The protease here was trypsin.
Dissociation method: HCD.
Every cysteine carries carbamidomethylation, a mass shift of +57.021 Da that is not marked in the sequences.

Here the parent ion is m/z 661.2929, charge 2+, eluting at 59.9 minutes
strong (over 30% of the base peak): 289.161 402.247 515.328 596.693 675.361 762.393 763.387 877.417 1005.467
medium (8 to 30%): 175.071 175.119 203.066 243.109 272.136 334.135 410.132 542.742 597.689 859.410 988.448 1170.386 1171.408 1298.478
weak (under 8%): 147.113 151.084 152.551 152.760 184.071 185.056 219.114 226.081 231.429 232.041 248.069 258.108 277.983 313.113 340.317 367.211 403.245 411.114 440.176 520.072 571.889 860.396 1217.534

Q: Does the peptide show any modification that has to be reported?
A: No, none.

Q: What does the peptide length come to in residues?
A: 11 residues long.

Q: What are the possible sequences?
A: DSNQDSCLINR, almost certain

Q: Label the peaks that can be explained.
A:
| m/z | ion |
|---|---|
| 175.071 | a2 |
| 175.119 | y1 |
| 185.056 | b2-18 |
| 203.066 | b2 |
| 243.109 | internal NQ |
| 248.069 | internal SC |
| 272.136 | y2-17 |
| 289.161 | y2 |
| 402.247 | y3 |
| 515.328 | y4 |
| 675.361 | y5 |
| 762.393 | y6 |
| 859.410 | y7-18 |
| 860.396 | y7-17 |
| 877.417 | y7 |
| 988.448 | y8-17 |
| 1005.467 | y8 |

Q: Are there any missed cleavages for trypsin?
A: No site was missed.

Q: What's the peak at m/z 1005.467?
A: m/z 1005.467 is y8: the last 8 residues (QDSCLINR), charge 1+.

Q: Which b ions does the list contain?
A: b2.